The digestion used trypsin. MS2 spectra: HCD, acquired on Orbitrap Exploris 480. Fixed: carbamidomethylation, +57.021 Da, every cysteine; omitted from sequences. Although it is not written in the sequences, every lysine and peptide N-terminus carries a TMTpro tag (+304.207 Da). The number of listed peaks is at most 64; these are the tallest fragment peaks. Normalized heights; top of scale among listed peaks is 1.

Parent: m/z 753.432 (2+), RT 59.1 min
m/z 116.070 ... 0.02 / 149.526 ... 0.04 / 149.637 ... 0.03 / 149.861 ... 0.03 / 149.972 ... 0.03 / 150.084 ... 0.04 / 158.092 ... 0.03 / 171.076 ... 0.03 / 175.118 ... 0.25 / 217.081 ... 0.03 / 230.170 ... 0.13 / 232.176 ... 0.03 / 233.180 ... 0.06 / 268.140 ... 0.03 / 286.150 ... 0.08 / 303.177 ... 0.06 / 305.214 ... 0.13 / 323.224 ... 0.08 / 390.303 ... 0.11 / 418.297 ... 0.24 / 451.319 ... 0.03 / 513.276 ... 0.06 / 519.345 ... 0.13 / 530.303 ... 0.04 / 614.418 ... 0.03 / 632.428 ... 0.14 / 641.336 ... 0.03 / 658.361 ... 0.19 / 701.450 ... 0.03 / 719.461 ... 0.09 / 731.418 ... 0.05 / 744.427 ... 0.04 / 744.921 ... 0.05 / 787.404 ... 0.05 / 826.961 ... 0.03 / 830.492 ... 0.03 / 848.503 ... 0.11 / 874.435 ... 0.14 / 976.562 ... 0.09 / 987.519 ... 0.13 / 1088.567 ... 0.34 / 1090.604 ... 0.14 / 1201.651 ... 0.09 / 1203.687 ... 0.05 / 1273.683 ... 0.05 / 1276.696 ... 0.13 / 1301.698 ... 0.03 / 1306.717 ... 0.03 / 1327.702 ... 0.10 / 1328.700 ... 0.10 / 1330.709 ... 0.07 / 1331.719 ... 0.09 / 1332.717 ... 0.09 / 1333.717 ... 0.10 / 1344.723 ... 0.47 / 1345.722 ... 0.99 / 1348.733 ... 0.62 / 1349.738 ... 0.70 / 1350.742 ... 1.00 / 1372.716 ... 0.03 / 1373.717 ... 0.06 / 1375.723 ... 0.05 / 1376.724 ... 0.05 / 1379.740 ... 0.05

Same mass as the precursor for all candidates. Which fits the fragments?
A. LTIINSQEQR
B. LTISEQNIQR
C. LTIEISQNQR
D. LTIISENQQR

B, peptide LTISEQNIQR.

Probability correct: 0.99
Annotation:
ion	m/z
y1-NH3	158.092
y1	175.118
y2-NH3	286.150
y2	303.177
cleaved tag	305.214
a1	390.303
b1	418.297
y4-NH3	513.276
b2	519.345
y4	530.303
b3-H2O	614.418
b3	632.428
y5-NH3	641.336
y5	658.361
b4-H2O	701.450
b4	719.461
precursor-H2O++	744.427
precursor-NH3++	744.921
y6	787.404
b5-H2O	830.492
b5	848.503
y7	874.435
b6	976.562
y8	987.519
y9	1088.567
b7	1090.604
b8	1203.687